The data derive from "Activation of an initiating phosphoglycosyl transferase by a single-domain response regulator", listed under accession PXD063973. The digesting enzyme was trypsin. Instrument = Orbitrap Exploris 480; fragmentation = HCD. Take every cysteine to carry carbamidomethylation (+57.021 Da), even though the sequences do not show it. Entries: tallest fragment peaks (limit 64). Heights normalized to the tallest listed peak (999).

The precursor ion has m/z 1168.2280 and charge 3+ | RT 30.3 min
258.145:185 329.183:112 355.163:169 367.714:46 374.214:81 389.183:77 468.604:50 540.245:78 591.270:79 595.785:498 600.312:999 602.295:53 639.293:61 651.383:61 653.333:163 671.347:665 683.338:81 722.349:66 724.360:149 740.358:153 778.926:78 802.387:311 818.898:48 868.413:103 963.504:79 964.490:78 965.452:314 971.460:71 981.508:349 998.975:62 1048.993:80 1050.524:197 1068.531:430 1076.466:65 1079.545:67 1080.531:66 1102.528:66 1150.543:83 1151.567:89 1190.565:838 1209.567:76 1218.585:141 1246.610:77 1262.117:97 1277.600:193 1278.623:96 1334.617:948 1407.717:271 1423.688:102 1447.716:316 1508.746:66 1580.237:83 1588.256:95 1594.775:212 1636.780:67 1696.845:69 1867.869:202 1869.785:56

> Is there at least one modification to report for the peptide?
Negative.

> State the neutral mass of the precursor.
In daltons, 3501.662, from (m/z − 1.00728) × 3.

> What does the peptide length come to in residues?
Residue count: 33.

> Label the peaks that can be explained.
| m/z | ion |
|---|---|
| 374.214 | y3 |
| 600.312 | y5 |
| 671.347 | y6 |
| 802.387 | y7 |
| 965.452 | y8 |
| 1190.565 | y10 |
| 595.785 | y10^2 |
| 1277.600 | y11 |
| 639.293 | y11^2 |
| 1334.617 | y12 |
| 1447.716 | y13 |
| 724.360 | y13^2 |
| 1594.775 | y14 |
| 258.145 | b3 |
| 329.183 | b4 |
| 683.338 | b7 |
| 740.358 | b8 |
| 868.413 | b9 |
| 981.508 | b10 |
| 1068.531 | b11 |
| 1407.717 | b14 |
| 1508.746 | b15 |
| 653.333 | y6-H2O |
| 1209.567 | y22-NH3^2 |
| 722.349 | b8-H2O |
| 963.504 | b10-H2O |
| 1050.524 | b11-H2O |
| 355.163 | int. PQE |
| 389.183 | int. PQY |
| 540.245 | int. PQEGQ |

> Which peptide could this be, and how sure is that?
SVAAPQEGQLSPEITQNGTFLGSPQYMAPEQAR [90%]